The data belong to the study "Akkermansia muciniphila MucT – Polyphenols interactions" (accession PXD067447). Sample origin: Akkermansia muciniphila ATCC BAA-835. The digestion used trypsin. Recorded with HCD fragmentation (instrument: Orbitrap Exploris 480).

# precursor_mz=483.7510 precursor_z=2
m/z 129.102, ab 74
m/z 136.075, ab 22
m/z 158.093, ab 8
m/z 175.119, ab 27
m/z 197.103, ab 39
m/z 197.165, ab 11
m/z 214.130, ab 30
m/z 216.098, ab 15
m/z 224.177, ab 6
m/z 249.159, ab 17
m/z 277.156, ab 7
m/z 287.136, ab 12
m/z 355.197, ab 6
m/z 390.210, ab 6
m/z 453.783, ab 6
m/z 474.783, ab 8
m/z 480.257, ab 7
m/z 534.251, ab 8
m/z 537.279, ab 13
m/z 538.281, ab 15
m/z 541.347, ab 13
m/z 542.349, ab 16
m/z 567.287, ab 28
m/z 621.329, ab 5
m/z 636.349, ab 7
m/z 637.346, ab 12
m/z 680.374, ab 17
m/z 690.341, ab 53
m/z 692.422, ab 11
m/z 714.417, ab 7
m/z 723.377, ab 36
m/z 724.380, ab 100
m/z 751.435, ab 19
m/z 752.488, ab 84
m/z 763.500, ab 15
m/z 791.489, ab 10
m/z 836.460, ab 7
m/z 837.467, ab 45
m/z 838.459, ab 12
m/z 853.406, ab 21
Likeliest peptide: IYGVTEER [99%]
Molecular formula: C42H67N11O15
Explained intensity: 20%
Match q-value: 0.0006
Species: Akkermansia muciniphila
Observed mass: 965.487 Da
Interpreted peaks:
m/z 129.102, ab 74, assignment ?
m/z 136.075, ab 22, assignment Imm-Y
m/z 158.093, ab 8, assignment y1-NH3
m/z 175.119, ab 27, assignment y1
m/z 197.103, ab 39, assignment ?
m/z 197.165, ab 11, assignment ?
m/z 214.130, ab 30, assignment ?
m/z 216.098, ab 15, assignment ?
m/z 224.177, ab 6, assignment ?
m/z 249.159, ab 17, assignment a2
m/z 277.156, ab 7, assignment b2
m/z 287.136, ab 12, assignment y2-NH3
m/z 355.197, ab 6, assignment ?
m/z 390.210, ab 6, assignment ?
m/z 453.783, ab 6, assignment ?
m/z 474.783, ab 8, assignment ?
m/z 480.257, ab 7, assignment ?
m/z 534.251, ab 8, assignment y4
m/z 537.279, ab 13, assignment ?
m/z 538.281, ab 15, assignment ?
m/z 541.347, ab 13, assignment ?
m/z 542.349, ab 16, assignment ?
m/z 567.287, ab 28, assignment ?
m/z 621.329, ab 5, assignment ?
m/z 636.349, ab 7, assignment ?
m/z 637.346, ab 12, assignment ?
m/z 680.374, ab 17, assignment ?
m/z 690.341, ab 53, assignment y6
m/z 692.422, ab 11, assignment ?
m/z 714.417, ab 7, assignment ?
m/z 723.377, ab 36, assignment ?
m/z 724.380, ab 100, assignment ?
m/z 751.435, ab 19, assignment ?
m/z 752.488, ab 84, assignment ?
m/z 763.500, ab 15, assignment ?
m/z 791.489, ab 10, assignment ?
m/z 836.460, ab 7, assignment ?
m/z 837.467, ab 45, assignment ?
m/z 838.459, ab 12, assignment ?
m/z 853.406, ab 21, assignment y7
Looks chimeric with: KISVFGSAR, charge 2, m/z 482.78; its peaks: y4 390.210, y5 537.279, y6 636.349, y7 723.377, y8 836.460